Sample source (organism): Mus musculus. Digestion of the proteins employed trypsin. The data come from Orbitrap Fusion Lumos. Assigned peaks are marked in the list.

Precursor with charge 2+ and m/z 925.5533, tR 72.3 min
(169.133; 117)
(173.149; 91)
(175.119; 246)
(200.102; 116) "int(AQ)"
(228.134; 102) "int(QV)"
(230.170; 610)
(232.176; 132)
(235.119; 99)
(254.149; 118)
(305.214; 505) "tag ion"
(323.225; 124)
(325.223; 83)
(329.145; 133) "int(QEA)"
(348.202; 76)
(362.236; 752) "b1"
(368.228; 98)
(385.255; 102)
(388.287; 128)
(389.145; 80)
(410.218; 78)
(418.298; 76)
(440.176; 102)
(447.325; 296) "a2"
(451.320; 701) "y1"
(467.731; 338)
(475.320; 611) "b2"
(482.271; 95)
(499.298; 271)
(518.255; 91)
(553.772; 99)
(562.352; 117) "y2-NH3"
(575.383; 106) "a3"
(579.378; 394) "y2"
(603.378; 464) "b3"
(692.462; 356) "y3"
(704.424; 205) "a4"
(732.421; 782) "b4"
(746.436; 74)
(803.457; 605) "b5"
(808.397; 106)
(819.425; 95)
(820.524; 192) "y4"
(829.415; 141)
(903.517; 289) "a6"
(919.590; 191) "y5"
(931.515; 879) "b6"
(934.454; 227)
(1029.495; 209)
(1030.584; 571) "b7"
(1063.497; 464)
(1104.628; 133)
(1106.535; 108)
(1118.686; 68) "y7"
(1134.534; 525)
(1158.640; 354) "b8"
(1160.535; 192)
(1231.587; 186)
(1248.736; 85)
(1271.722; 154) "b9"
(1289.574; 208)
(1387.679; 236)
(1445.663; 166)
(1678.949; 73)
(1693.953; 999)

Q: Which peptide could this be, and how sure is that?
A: (+304.21)-GIQEAQVQLQK(+304.21) (0.99)

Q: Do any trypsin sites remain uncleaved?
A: None were missed.

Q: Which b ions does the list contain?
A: b1, b2, b3, b4, b5, b6, b7, b8 and b9.